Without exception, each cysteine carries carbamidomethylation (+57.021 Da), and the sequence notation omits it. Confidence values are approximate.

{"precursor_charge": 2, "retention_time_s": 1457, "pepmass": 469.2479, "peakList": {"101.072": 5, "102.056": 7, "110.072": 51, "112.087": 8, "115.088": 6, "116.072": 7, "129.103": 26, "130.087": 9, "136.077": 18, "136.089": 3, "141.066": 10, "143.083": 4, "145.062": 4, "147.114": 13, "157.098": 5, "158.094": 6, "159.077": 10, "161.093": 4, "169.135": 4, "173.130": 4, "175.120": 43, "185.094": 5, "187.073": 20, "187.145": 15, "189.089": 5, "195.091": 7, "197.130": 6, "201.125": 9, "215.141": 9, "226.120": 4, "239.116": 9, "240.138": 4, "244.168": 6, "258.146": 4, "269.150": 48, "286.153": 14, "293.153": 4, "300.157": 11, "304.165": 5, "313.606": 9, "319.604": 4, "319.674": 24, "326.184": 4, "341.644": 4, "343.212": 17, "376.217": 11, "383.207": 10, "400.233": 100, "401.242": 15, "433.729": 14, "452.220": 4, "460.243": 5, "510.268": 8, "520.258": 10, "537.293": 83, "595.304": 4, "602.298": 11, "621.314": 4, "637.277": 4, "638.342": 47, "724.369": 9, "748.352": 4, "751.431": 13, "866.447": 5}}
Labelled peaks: 175.120: y1 +R, 343.212: y3 +PA, 400.233: y4 +G, 537.293: y5 +H, 269.150: y5++, 638.342: y6 +T, 319.674: y6++, 751.431: y7 +L, 376.217: y7++, 866.447: y8 +D, 433.729: y8++, 187.073: b2 +AD, 300.157: b3 +L, 158.094: y1-NH3, 326.184: y3-NH3, 383.207: y4-NH3, 621.314: y6-NH3, 520.258: b5-H2O, 159.077: a2, 460.243: precursor-H2O++, 187.145: LT-CO internal, 197.130: LT-H2O internal, 215.141: LT internal, 226.120: GPA internal, 239.116: TH internal, 110.072: imm. H, 112.087: imm. R-NH3
Assignment: ADLTHGPAR - 99%
PTMs: none | Chemical formula: C39H64N14O13 | Monoisotopic mass: 936.4777 Da | Bonds covered: 7 of 8 | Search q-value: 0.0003 | Measured neutral mass: 936.481 Da

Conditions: The material is from Bombyx mori. Recorded for this sample: material: whole animal; time: egg, freshly laid (white); stage: egg. The protease here was trypsin. The peptide ions were fragmented by HCD; the mass spectrometer was Orbitrap Exploris 480.